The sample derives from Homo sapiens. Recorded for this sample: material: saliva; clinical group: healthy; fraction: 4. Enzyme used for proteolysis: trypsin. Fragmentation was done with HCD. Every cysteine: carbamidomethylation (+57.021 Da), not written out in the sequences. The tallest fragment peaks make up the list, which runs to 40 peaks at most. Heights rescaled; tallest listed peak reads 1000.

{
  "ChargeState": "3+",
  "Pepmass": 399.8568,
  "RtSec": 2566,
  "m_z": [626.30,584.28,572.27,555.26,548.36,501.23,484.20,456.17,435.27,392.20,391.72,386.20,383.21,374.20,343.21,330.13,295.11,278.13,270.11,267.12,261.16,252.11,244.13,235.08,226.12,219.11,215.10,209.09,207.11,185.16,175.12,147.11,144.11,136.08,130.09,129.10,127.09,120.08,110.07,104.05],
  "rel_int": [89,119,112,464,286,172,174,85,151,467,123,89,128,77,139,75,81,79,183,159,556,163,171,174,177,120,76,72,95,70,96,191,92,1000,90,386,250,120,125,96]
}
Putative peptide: (carb)-KDVDAAYMNK
Match probability: 99%
Other possibilities: none
Elemental formula: C50H80N14O18S
Precursor mass error: -0.8 ppm
Share of listed intensity explained: 65%
Order not fixed by the main ion series: K1-V3
Explained peaks:
  104.05 imm. M
  129.10 y1-H2O
  130.09 y1-NH3
  136.08 imm. Y
  144.11 a1
  147.11 y1
  215.10 internal-DV
  244.13 y2-NH3
  261.16 y2
  267.12 internal-YM-CO
  270.11 b2-NH3
  278.13 y4++
  295.11 internal-YM
  330.13 internal-DVD
  386.20 b3
  392.20 y3
  484.20 b4-NH3
  501.23 b4
  555.26 y4
  572.27 b5
  626.30 y5